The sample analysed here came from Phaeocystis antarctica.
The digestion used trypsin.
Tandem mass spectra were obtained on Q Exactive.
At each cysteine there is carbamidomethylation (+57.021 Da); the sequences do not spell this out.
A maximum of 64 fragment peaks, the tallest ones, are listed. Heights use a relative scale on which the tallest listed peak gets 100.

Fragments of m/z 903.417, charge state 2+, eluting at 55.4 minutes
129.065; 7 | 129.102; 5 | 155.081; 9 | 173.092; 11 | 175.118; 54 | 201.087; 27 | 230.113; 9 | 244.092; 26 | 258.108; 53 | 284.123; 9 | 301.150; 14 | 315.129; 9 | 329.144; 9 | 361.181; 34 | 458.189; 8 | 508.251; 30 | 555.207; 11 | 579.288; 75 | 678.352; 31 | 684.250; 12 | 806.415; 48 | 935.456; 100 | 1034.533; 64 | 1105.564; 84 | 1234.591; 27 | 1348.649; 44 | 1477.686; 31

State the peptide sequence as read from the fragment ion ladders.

The precursor has m/z 903.417 and charge 2+, which gives a neutral mass of 1804.819 Da.

y ladder, read from the C-terminal end, beginning with water plus a proton (19.018):
y1 175.118: +156.100 = R
y? 361.181: +186.063 = a gap that may be W, or A + D, or E + G (this step gives no order)
y? 508.251: +147.070 = F
y? 579.288: +71.037 = A
y? 678.352: +99.064 = V
y? 806.415: +128.063 = Q
y? 935.456: +129.041 = E
y? 1034.533: +99.077 = V
y? 1105.564: +71.031 = A
y? 1234.591: +129.027 = E
y? 1348.649: +114.058 = N
y? 1477.686: +129.037 = E
Whole peptide (MH+) minus the last y ion: 328.14 = an unread stretch

b ladder as read from the N-terminus, with a proton (1.007) as the base:
b2 201.087: +200.080 = a gap that may be A + E (this step gives no order)
b3 258.108: +57.021 = G
b4 329.144: +71.036 = A
b5 458.189: +129.045 = E

That gives [200.080 Da]GAENEAVEQVAF[186.063 Da]R; these steps do not settle the rest.

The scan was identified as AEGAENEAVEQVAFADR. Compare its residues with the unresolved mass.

- AE: calculated 200.080, observed 200.080
- AD: calculated 186.064, observed 186.063
Calculated mass 1804.823 Da; observed 1804.819 Da.

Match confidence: near certain, 99%
Assignments:
175.118: y1
361.181: y3
508.251: y4
579.288: y5
678.352: y6
806.415: y7
935.456: y8
1034.533: y9
1105.564: y10
1234.591: y11
1348.649: y12
1477.686: y13
201.087: b2
258.108: b3
329.144: b4
458.189: b5
555.207: b6-17
684.250: b7-17
173.092: a2
230.113: a3
301.150: a4
129.065: int(GA)
244.092: int(EN)
315.129: int(AEN)